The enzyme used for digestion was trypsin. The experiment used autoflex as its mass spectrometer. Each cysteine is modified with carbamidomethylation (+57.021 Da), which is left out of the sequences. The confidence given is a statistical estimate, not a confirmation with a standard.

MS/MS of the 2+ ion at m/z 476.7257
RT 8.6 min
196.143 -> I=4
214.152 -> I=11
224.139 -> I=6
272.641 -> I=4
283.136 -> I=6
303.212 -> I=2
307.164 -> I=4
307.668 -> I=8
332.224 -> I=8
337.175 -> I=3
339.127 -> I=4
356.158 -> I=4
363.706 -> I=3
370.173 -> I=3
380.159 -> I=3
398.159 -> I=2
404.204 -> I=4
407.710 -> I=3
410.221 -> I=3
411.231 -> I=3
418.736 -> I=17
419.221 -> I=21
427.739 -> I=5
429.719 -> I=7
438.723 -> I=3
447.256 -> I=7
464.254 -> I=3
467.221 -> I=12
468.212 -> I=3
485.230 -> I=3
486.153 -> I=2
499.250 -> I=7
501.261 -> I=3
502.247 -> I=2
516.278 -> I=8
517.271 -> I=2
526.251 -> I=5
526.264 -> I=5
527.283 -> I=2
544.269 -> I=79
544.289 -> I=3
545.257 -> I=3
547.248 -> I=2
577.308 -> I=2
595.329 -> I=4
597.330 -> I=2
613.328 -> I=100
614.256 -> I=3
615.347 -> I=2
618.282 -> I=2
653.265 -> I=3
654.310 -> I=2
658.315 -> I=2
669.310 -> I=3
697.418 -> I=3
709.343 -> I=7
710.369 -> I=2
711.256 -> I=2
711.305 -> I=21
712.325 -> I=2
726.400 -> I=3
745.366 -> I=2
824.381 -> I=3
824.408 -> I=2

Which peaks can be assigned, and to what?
{"332.224": "y3 +GKK", "447.256": "y4 +D", "614.256": "y5 +S[Phospho]", "711.305": "y6 +P", "356.158": "y6++", "824.381": "y7 +L", "516.278": "y5-H3PO4", "613.328": "y6-H3PO4", "307.164": "y6-H3PO4++", "726.400": "y7-H3PO4", "363.706": "y7-H3PO4++", "224.139": "b2-H2O", "214.152": "a2", "427.739": "prec-H3PO4++", "468.212": "prec-NH3++"}

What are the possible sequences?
{"QLPS[Phospho]DGKK": "very strong"}

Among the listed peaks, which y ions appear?
y3, y4, y5, y6 and y7.

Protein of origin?
ATP-binding cassette sub-family C member 4 (ABCC4, O15439), residues 401 to 408.

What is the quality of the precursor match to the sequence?
From the calculated m/z, 476.7286, an error of -6.1 ppm follows.

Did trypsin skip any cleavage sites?
1, namely after K7.